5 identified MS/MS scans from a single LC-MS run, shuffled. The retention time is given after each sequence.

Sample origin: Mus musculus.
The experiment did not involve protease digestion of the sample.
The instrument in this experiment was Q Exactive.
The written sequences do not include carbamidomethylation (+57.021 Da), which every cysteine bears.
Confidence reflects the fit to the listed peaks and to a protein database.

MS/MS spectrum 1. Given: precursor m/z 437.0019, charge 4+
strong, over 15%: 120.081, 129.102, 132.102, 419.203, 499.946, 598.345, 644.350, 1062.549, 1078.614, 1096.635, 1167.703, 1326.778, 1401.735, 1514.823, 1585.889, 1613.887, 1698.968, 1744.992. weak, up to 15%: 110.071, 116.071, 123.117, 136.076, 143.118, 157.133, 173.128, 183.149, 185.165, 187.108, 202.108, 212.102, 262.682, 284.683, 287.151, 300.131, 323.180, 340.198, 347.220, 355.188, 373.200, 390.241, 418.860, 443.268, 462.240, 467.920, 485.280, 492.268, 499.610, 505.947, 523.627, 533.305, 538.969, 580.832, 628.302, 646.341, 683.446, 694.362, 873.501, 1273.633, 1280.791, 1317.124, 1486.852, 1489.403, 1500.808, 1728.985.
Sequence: FRDPFRKDPNKLVL
Posterior probability: 99%
Ion assignments:
- 132.102: y1
- 683.446: y6
- 1326.778: y11
- 533.305: y13+++
- 419.203: b3
- 1062.549: b8
- 1273.633: b10
- 1401.735: b11
- 467.920: b11+++
- 1514.823: b12
- 1613.887: b13
- 287.151: b2-NH3
- 1585.889: a13
- 1744.992: precursor
- 212.102: PN internal
- 340.198: PNK internal
- 644.350: PFRKD internal
- 120.081: imm(F)
Elution time: 40.6 minutes

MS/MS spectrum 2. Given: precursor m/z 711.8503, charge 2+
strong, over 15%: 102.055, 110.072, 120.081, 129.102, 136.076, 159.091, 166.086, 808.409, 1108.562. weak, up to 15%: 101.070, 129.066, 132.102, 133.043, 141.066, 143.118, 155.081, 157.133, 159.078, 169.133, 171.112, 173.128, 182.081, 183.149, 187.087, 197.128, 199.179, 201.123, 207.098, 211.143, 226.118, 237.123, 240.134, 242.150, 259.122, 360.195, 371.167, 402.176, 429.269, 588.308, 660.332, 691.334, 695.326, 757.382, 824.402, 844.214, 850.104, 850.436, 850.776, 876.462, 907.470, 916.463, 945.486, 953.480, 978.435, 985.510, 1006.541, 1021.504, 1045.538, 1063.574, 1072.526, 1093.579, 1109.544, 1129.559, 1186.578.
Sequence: GAWSNVLRGMGGAF
Posterior probability: 99%
Ion assignments:
- 166.086: y1
- 237.123: y2
- 695.326: y7
- 808.409: y8
- 907.470: y9
- 1108.562: y11
- 129.066: b2
- 402.176: b4
- 1072.526: b10
- 1129.559: b11
- 1186.578: b12
- 101.070: a2
- 120.081: imm(F)
- 159.091: imm(W)
Elution time: 62.9 minutes

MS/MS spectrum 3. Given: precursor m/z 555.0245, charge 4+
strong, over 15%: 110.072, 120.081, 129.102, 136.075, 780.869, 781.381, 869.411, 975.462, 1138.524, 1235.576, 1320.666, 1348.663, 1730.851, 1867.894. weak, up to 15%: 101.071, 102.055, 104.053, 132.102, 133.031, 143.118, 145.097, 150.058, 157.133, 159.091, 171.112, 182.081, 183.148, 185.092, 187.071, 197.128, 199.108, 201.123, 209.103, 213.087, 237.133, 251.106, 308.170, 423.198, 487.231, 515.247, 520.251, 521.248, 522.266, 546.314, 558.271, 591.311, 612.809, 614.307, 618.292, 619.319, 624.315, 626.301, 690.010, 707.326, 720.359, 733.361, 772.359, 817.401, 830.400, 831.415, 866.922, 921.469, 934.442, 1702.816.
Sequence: PTYADRRDYPLPDVAHVTM
Posterior probability: 98%
Ion assignments:
- 150.058: y1
- 251.106: y2
- 487.231: y4
- 558.271: y5
- 772.359: y7
- 869.411: y8
- 619.319: y16+++
- 199.108: b2
- 975.462: b8
- 1138.524: b9
- 1235.576: b10
- 618.292: b10++
- 1348.663: b11
- 780.869: b13++
- 830.400: b14++
- 1730.851: b15
- 1867.894: b16
- 934.442: b16++
- 690.010: b18+++
- 612.809: y11-H2O++
- 171.112: a2
- 1320.666: a11
- 185.092: PD-CO internal
- 187.071: AD internal
- 201.123: VT internal
- 209.103: AH internal
- 213.087: PD internal
- 237.133: HV internal
- 308.170: VAH internal
- 423.198: DVAH internal
- 520.251: PDVAH internal
- 104.053: imm(M)
- 110.072: imm(H)
- 136.075: imm(Y)
Elution time: 48.6 minutes

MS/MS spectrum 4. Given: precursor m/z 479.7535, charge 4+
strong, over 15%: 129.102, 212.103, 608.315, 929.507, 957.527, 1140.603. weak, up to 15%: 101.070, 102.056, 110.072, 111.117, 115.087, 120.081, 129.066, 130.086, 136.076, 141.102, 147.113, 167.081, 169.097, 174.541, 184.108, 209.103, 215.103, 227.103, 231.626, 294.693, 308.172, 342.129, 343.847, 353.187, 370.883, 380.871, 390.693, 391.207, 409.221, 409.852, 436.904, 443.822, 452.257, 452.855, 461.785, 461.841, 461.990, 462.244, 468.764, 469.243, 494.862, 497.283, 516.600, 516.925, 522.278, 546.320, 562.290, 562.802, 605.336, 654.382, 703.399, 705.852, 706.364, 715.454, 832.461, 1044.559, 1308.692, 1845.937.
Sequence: AHVTAQPAPNPEDLKRAT
Posterior probability: 99%
Ion assignments:
- 294.693: y5++
- 832.461: y7
- 929.507: y8
- 522.278: y9++
- 1140.603: y10
- 380.871: y10+++
- 1308.692: y12
- 436.904: y12+++
- 209.103: b2
- 308.172: b3
- 409.221: b4
- 608.315: b6
- 353.187: b7++
- 102.056: y1-H2O
- 562.290: y10-NH3++
- 391.207: b4-H2O
- 462.244: b5-H2O
- 231.626: b5-H2O++
- 141.102: PA-CO internal
- 169.097: PA internal
- 184.108: PN-CO internal
- 212.103: PN internal
- 227.103: PE internal
- 342.129: PED internal
- 101.070: imm(Q)
- 110.072: imm(H)
Elution time: 30.2 minutes

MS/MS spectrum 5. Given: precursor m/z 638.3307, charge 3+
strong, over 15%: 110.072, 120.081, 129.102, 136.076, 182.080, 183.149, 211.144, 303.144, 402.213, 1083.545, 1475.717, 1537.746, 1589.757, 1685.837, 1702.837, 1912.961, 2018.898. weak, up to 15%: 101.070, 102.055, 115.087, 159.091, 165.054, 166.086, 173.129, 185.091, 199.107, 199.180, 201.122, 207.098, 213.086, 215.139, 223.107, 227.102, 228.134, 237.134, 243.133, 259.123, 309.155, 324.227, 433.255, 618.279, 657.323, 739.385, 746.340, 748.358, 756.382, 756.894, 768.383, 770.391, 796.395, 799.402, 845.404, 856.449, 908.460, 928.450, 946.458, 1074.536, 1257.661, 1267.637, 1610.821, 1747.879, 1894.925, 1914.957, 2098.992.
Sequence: PILNSNEAKTVQTDVHF
Posterior probability: 99%
Ion assignments:
- 166.086: y1
- 303.144: y2
- 402.213: y3
- 259.123: y4++
- 618.279: y5
- 746.340: y6
- 845.404: y7
- 946.458: y8
- 1475.717: y13
- 1589.757: y14
- 1702.837: y15
- 908.460: y16++
- 211.144: b2
- 324.227: b3
- 768.383: b7
- 756.382: b14++
- 1610.821: b15
- 1747.879: b16
- 928.450: y8-H2O
- 1685.837: y15-NH3
- 183.149: a2
- 1912.961: precursor
- 173.129: TV-CO internal
- 201.122: TV internal
- 228.134: LN internal
- 237.134: VH internal
- 101.070: imm(Q)
- 102.055: imm(E)
- 110.072: imm(H)
- 120.081: imm(F)
Elution time: 47.0 minutes